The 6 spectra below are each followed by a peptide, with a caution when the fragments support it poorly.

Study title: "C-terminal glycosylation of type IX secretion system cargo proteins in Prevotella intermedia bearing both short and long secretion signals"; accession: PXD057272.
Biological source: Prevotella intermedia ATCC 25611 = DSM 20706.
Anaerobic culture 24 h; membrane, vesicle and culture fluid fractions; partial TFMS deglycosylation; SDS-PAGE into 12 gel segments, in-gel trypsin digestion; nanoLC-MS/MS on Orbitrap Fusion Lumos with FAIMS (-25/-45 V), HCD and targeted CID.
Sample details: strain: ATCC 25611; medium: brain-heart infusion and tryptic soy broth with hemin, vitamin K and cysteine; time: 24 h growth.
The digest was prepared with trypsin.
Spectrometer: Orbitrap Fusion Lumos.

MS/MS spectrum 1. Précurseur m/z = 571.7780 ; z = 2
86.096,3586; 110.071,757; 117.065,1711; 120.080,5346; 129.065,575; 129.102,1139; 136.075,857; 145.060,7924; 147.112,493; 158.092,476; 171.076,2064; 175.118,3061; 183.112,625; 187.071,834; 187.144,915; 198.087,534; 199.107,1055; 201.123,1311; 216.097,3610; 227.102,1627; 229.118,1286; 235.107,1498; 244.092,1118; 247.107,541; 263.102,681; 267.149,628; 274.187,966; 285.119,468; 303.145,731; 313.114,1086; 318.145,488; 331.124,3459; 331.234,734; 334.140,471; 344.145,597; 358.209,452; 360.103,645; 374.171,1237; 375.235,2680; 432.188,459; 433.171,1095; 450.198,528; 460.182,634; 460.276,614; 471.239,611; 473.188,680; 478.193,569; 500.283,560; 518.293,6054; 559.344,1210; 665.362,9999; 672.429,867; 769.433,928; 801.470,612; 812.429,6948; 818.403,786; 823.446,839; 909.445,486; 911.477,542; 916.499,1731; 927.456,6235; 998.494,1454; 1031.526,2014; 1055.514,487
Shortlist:
1. SGADFFE[+14.0157]TVR | highly likely, 90%
Identified fragments: a2 (117.065), imm(F) (120.080), int(GA) (129.065), b2 (145.060), y1-NH3 (158.092), y1 (175.118), int(TV-H2O) (183.112), int(AD) (187.071), b3-H2O (198.087), int(TV) (201.123), b3 (216.097), int(DF-CO) (235.107), int(GAD) (244.092), int(DF) (263.102), y2 (274.187), b4-H2O (313.114), b4 (331.124), int(ADF) (334.140), y3-NH3 (358.209), y3 (375.235), a5 (450.198), b5-H2O (460.182), b5 (478.193), y4-H2O (500.283), y4 (518.293), y5 (665.362), y6 (812.429), y7-H2O (909.445), y7 (927.456), y8 (998.494), y9 (1055.514)

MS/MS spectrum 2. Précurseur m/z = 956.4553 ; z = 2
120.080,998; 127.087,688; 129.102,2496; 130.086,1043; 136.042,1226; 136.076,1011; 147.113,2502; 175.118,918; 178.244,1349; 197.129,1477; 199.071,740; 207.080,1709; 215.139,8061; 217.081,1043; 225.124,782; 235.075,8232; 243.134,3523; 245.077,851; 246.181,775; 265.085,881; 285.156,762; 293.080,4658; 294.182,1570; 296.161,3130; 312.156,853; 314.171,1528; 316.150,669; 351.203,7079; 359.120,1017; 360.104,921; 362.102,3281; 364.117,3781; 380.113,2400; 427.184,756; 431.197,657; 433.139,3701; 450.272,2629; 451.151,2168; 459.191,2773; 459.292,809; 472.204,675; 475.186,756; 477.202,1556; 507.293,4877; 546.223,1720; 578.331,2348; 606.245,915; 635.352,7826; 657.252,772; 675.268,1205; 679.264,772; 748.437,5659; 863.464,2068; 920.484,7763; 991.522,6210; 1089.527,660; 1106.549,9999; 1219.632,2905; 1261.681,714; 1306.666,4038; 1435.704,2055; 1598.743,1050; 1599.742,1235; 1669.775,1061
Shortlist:
1. EIAM[+31.9898]ESIDAGDIGAGVGFK | highly likely, 90%
Identified fragments: imm(F) (120.080), y1-H2O (129.102), y1-NH3 (130.086), y1 (147.113), int(ES-H2O) (199.071), int(AM[+31.9898]-CO) (207.080), a2 (215.139), int(ES) (217.081), b2-H2O (225.124), int(AM[+31.9898]) (235.075), b2 (243.134), int(M[+31.9898]E-CO) (265.085), int(GAGV) (285.156), int(M[+31.9898]E) (293.080), y2 (294.182), b3-H2O (296.161), b3 (314.171), int(SID) (316.150), y3 (351.203), int(DAGD) (359.120), int(M[+31.9898]ES-H2O) (362.102), int(AM[+31.9898]E) (364.117), int(M[+31.9898]ES) (380.113), y4 (450.272), int(AM[+31.9898]ES) (451.151), b4-H2O (459.191), b4 (477.202), y5 (507.293), y6 (578.331), b5 (606.245), y7 (635.352), b6-H2O (675.268), y8 (748.437), y9 (863.464), y10 (920.484), y11 (991.522), y12-NH3 (1089.527), y12 (1106.549), y13 (1219.632), y14 (1306.666), y15 (1435.704), y16 (1598.743), y16 isotope (1599.742), y17 (1669.775)

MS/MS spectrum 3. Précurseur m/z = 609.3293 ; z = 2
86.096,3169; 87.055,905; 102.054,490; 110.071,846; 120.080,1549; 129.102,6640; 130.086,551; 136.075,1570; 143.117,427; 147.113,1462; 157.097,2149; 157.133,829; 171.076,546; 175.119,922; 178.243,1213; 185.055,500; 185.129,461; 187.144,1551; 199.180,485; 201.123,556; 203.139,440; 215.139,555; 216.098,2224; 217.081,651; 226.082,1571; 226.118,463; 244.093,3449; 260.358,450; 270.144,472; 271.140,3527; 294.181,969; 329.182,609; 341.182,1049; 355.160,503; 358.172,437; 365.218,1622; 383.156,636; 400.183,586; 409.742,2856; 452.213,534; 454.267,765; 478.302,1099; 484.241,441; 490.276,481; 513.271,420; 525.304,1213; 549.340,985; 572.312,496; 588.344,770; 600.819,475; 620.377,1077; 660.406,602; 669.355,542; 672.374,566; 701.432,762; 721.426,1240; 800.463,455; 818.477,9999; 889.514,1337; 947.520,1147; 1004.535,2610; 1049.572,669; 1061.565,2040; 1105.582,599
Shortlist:
1. GVNEPTAALAFK | almost certain, 99%
Identified fragments: imm(L/I) (86.096), imm(N) (87.055), imm(E) (102.054), imm(F) (120.080), a2 (129.102), y1-NH3 (130.086), y1 (147.113), b2 (157.097), int(AL-CO) (157.133), int(AL) (185.129), int(NE-CO) (216.098), int(NE-H2O) (226.082), int(NE) (244.093), int(PTA) (270.144), b3 (271.140), y2 (294.181), int(PTAA) (341.182), y3 (365.218), b4-NH3 (383.156), b4 (400.183), y8++ (409.742), int(PTAAL) (454.267), y4 (478.302), int(PTAALA) (525.304), y5 (549.340), p-NH3++ (600.819), y6 (620.377), y7 (721.426), y8-H2O (800.463), y8 (818.477), y9 (947.520), y10 (1061.565)

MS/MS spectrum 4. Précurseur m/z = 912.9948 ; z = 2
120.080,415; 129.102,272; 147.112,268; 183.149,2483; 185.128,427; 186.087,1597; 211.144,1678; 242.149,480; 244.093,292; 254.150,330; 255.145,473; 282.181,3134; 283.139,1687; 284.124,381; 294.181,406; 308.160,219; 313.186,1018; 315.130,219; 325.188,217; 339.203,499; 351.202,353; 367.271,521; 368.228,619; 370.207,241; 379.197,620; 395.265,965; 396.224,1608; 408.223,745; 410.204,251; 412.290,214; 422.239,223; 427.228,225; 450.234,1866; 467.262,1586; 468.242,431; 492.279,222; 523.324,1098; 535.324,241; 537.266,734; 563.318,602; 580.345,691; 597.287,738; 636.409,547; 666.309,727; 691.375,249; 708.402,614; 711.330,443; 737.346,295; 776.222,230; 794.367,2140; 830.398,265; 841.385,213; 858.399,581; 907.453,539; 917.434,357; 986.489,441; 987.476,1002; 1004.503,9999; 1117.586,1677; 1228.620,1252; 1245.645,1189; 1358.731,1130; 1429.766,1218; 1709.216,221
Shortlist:
1. ANPIAIQIPIGAEENFK | almost certain, 99%
Identified fragments: imm(F) (120.080), y1-H2O (129.102), y1 (147.112), int(PI-CO) (183.149), int(IA) (185.128), b2 (186.087), int(PI) (211.144), int(IQ) (242.149), int(EN) (244.093), a3 (255.145), int(PIA) (282.181), b3 (283.139), y2 (294.181), int(AIQ) (313.186), int(NPI) (325.188), int(QIP) (339.203), a4 (368.228), b4-NH3 (379.197), int(PIAI) (395.265), b4 (396.224), y3 (408.223), b5-NH3 (450.234), b5 (467.262), int(PIGAE) (468.242), int(PIAIQ) (523.324), y4 (537.266), b6-NH3 (563.318), b6 (580.345), int(PIGAEE) (597.287), int(PIAIQI) (636.409), y5 (666.309), b7-NH3 (691.375), b7 (708.402), y6 (737.346), y7 (794.367), y8 (907.453), y9-H2O (986.489), y9-NH3 (987.476), y9 (1004.503), y10 (1117.586), y11-NH3 (1228.620), y11 (1245.645), y12 (1358.731), y13 (1429.766)

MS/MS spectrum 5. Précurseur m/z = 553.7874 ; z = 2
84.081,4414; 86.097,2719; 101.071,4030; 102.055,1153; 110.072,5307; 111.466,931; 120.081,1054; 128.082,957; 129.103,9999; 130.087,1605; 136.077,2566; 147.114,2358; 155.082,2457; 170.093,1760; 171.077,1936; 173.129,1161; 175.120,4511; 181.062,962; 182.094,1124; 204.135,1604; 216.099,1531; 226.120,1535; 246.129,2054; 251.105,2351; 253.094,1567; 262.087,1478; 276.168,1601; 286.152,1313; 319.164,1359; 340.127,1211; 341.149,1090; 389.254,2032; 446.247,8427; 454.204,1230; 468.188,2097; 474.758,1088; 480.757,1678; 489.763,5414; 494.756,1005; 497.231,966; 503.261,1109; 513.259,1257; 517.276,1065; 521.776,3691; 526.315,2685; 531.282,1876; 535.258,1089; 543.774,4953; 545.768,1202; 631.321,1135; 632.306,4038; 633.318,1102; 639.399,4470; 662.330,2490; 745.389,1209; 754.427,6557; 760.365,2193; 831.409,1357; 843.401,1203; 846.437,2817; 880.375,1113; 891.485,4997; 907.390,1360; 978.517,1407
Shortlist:
1. [+57.0215]-ASHDLHLTR | more likely than not, 80%
Identified fragments: imm(L/I) (86.097), a1 (101.071), imm(H) (110.072), y1 (175.120), b2 (216.099), int(HD) (253.094), y2 (276.168), int(SHD) (340.127), y3 (389.254), y7++ (446.247), b4 (468.188), y8-H2O++ (480.757), y8++ (489.763), y4 (526.315), y5 (639.399), y6 (754.427), b7 (831.409), y7 (891.485), y8 (978.517)

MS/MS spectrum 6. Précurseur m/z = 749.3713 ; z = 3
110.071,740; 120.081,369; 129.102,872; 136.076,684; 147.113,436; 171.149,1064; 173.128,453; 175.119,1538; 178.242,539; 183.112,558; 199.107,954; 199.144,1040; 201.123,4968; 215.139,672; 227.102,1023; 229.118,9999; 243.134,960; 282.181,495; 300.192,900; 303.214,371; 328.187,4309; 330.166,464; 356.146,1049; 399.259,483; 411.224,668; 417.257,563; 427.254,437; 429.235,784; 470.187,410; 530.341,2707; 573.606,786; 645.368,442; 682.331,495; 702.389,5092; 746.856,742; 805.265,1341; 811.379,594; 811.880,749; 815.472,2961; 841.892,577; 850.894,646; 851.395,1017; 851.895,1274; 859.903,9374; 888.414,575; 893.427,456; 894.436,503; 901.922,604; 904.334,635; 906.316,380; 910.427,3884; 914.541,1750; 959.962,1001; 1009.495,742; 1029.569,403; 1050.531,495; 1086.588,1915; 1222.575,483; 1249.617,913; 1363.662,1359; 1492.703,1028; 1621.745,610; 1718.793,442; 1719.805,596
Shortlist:
1. VEVVTPEENM[+31.9898]GDVIGDLNKR | highly likely, 90%
Identified fragments: int(VV-CO) (171.149), y1 (175.119), int(TP) (199.107), int(VV) (199.144), a2 (201.123), int(PE) (227.102), b2 (229.118), a3 (300.192), y2 (303.214), b3 (328.187), int(PEE) (356.146), a4 (399.259), y3 (417.257), b4 (427.254), int(EVVT) (429.235), int(PEEN) (470.187), y4 (530.341), y5 (645.368), y12++ (682.331), y6 (702.389), y13++ (746.856), y14++ (811.379), y14++ isotope (811.880), y7 (815.472), y15-H2O++ (850.894), y15-NH3++ (851.395), y15-NH3++ isotope (851.895), y15++ (859.903), y16-NH3++ (901.922), y16++ (910.427), y8 (914.541), y17++ (959.962), y18++ (1009.495), y9 (1029.569), y10 (1086.588), y11 (1249.617), y12 (1363.662), y13 (1492.703), y14 (1621.745), y15 (1718.793), y15 isotope (1719.805)